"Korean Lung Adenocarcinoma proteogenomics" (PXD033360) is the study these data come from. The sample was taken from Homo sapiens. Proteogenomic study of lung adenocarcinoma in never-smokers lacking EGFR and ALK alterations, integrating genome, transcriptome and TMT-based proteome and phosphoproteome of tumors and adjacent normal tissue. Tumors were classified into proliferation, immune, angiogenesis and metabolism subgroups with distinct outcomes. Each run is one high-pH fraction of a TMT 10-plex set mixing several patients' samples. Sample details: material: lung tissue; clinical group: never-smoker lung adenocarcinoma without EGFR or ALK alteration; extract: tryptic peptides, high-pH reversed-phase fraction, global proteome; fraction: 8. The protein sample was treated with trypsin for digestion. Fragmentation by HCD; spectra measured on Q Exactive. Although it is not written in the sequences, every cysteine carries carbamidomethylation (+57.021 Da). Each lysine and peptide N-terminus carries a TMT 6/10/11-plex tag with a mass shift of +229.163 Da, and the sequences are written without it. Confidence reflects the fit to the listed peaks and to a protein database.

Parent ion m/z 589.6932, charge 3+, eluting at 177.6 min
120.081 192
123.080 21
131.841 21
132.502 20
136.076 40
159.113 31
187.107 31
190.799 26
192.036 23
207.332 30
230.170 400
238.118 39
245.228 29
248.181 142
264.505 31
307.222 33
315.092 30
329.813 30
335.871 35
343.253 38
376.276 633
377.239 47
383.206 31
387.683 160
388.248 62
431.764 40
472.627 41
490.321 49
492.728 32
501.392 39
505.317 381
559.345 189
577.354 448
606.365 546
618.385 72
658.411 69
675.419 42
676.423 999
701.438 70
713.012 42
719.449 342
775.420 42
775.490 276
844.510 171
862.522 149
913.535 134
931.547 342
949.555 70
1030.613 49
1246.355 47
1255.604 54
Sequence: FLSVVSSVLTEK
Certainty: confident
Formula: C76[13C]8H141N15[15N]2O23 | Theoretical neutral mass: 1766.0595 Da | Explained intensity: 79% | Cleavages seen: 11 of 11 | Protein: Hemoglobin subunit zeta (HBZ, P02008) | Residues: 129-140 | Organism: Homo sapiens | Neutral mass: 1766.058 Da | Order taken from the database: none
Peak identities: {"120.081": "imm. F", "159.113": "internal-SV-CO", "187.107": "internal-SV", "230.170": "tag ion", "376.276": "y1", "377.239": "b1", "490.321": "b2", "505.317": "y2", "559.345": "b3-H2O", "577.354": "b3", "606.365": "y3", "658.411": "b4-H2O", "676.423": "b4", "701.438": "y4-H2O", "719.449": "y4", "775.490": "b5", "844.510": "b6-H2O", "862.522": "b6", "931.547": "b7-H2O", "949.555": "b7", "1030.613": "b8-H2O"}